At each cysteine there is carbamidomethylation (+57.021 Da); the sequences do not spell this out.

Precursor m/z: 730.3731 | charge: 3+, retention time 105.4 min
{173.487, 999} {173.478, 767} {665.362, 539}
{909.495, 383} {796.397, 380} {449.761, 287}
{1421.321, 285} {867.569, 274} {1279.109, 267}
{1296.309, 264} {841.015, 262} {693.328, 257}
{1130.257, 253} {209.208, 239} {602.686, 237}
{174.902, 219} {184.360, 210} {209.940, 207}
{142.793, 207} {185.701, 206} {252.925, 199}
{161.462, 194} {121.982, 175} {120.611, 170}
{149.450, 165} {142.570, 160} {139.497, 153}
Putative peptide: LM[Oxidation]APYTPFLTELMYQNLK
How sure: 0.60
Precursor neutral mass: 2188.097 Da
Marked peaks:
{173.487, 999} [?] {173.478, 767} [?] {665.362, 539} [y5]
{909.495, 383} [y7] {796.397, 380} [y6] {449.761, 287} [?]
{1421.321, 285} [?] {867.569, 274} [?] {1279.109, 267} [?]
{1296.309, 264} [?] {841.015, 262} [?] {693.328, 257} [b6]
{1130.257, 253} [?] {209.208, 239} [?] {602.686, 237} [?]
{174.902, 219} [?] {184.360, 210} [?] {209.940, 207} [?]
{142.793, 207} [?] {185.701, 206} [?] {252.925, 199} [?]
{161.462, 194} [?] {121.982, 175} [?] {120.611, 170} [?]
{149.450, 165} [?] {142.570, 160} [?] {139.497, 153} [?]

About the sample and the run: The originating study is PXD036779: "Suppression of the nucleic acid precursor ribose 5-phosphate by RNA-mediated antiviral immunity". The analysed material came from Homo sapiens. Experimental condition: strain: HEK293 (PKR suppressed); material: cells; time: 48 h after transfection; extract: GFP-Trap pull-down, tryptic digest. Digestion of the proteins employed trypsin. For these measurements the instrument was Orbitrap Fusion.